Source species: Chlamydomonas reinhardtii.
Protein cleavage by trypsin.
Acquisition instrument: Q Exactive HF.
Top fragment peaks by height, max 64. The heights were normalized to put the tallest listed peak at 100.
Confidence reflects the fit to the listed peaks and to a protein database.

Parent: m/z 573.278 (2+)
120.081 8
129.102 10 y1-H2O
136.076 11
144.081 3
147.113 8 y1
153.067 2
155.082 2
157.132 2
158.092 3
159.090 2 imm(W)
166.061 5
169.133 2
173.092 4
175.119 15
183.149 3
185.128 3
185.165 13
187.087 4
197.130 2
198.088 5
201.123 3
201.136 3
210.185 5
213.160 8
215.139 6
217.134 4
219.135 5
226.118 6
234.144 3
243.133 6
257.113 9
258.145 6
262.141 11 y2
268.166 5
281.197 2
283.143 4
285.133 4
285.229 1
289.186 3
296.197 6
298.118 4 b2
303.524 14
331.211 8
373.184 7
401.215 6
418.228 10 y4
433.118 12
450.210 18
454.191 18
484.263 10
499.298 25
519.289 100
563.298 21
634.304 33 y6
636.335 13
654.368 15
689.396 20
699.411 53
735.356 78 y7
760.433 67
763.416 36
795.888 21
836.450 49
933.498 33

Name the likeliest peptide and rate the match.
1. (pyro)-QWITDTGVDK	0.99

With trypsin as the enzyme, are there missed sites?
Zero missed sites.

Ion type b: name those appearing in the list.
b2.